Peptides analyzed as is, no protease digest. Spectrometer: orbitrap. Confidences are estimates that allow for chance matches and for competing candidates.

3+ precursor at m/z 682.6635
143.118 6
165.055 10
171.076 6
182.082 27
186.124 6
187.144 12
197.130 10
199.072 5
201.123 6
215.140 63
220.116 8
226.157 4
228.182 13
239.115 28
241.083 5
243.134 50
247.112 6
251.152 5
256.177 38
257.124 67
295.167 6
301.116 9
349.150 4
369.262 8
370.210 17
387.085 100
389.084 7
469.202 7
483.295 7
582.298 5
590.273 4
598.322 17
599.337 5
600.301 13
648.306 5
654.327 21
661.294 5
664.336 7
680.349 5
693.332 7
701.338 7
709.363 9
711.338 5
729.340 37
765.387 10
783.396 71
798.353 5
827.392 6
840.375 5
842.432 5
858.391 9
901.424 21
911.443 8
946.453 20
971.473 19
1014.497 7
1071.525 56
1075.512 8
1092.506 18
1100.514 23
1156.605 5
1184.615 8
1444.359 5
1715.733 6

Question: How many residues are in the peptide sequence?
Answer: 18 residues long.

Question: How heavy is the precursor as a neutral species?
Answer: 2044.969 Da [(m/z − 1.00728) × 3].

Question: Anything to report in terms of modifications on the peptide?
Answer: Negative.

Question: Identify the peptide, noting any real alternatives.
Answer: LEEGKGDLEEYGQDLLHT - 0.99

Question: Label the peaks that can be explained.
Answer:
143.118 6 ?
165.055 10 ?
171.076 6 ?
182.082 27 ?
186.124 6 GK internal
187.144 12 ?
197.130 10 ?
199.072 5 ?
201.123 6 ?
215.140 63 a2
220.116 8 ?
226.157 4 ?
228.182 13 ?
239.115 28 y2-H2O
241.083 5 ?
243.134 50 b2
247.112 6 ?
251.152 5 LH internal
256.177 38 ?
257.124 67 y2
295.167 6 ?
301.116 9 GQD internal
349.150 4 YGQ internal
369.262 8 ?
370.210 17 y3
387.085 100 ?
389.084 7 ?
469.202 7 ?
483.295 7 y4
582.298 5 ?
590.273 4 ?
598.322 17 y5
599.337 5 ?
600.301 13 ?
648.306 5 ?
654.327 21 ?
661.294 5 ?
664.336 7 ?
680.349 5 ?
693.332 7 ?
701.338 7 ?
709.363 9 y6-NH3
711.338 5 b7-H2O
729.340 37 b7
765.387 10 y7-H2O
783.396 71 y7
798.353 5 ?
827.392 6 ?
840.375 5 ?
842.432 5 b8
858.391 9 ?
901.424 21 ?
911.443 8 ?
946.453 20 y8
971.473 19 b9
1014.497 7 ?
1071.525 56 ?
1075.512 8 y9
1092.506 18 ?
1100.514 23 b10
1156.605 5 ?
1184.615 8 ?
1444.359 5 ?
1715.733 6 ?

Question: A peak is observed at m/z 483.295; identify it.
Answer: m/z 483.295 is assigned as y4, that is, the last 4 residues (LLHT), charge 1+.